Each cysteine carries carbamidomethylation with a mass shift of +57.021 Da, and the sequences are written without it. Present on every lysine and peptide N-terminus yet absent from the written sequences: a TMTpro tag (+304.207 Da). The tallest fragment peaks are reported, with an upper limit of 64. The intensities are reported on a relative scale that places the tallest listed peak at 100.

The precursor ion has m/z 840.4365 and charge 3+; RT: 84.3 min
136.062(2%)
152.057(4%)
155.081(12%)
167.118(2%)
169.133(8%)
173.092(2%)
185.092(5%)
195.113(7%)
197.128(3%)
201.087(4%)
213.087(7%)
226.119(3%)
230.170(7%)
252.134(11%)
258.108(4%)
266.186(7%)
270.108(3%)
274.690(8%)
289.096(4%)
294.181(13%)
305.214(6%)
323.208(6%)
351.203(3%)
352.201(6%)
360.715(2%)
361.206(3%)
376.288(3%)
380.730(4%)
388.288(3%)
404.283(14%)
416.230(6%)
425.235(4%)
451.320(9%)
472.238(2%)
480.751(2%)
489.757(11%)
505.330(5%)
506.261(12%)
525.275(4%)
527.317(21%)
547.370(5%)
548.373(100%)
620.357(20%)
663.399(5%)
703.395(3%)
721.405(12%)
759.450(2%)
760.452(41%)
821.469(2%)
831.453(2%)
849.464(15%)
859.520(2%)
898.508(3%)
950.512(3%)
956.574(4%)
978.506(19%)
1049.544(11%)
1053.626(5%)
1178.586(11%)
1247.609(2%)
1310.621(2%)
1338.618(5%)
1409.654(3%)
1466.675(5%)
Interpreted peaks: y1 = 451.320; y2 = 548.373; y2++ = 274.690; y3 = 663.399; y4 = 760.452; y4++ = 380.730; y5 = 859.520; y6 = 956.574; y7 = 1053.626; y7++ = 527.317; b1 = 404.283; b2 = 505.330; b3 = 620.357; b4 = 721.405; b5 = 849.464; b6 = 978.506; b7 = 1049.544; b8 = 1178.586; b9 = 1338.618; b10 = 1409.654; b11 = 1466.675; b4-H2O = 703.395; b5-H2O = 831.453; a1 = 376.288; a5 = 821.469; a6 = 950.512; a9 = 1310.621; internal-GP = 155.081; internal-PP-CO = 167.118; internal-PV-CO = 169.133; internal-EA-CO = 173.092; internal-PD-CO = 185.092; internal-PP = 195.113; internal-PV = 197.128; internal-EA = 201.087; internal-PD = 213.087; internal-AGP = 226.119; internal-GPP = 252.134; internal-QE = 258.108; internal-CAG = 289.096; internal-PPV = 294.181; internal-GPPV = 351.203; internal-PPVPD = 506.261; tag ion = 305.214
Candidate: VTDTQEAECAGPPVPDPK
ID confidence: 99%
Molecular formula: C96[13C]14H177N23[15N]4O37S
Monoisotopic mass: 2518.2870 Da
Mass error: +0.2 ppm
Matched intensity: 84%
Backbone bonds with an ion: 17 of 17
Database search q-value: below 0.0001
Protein match: Tetratricopeptide repeat protein 1 (TTC1, Q99614)
Observed mass: 2518.288 Da
Order taken from the database: none

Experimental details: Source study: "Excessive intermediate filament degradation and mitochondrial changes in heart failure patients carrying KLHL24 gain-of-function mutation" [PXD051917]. This sample is of Homo sapiens origin. Cleavage enzyme: trypsin. Instrument used: Orbitrap Exploris 480. Fragmentation used: HCD.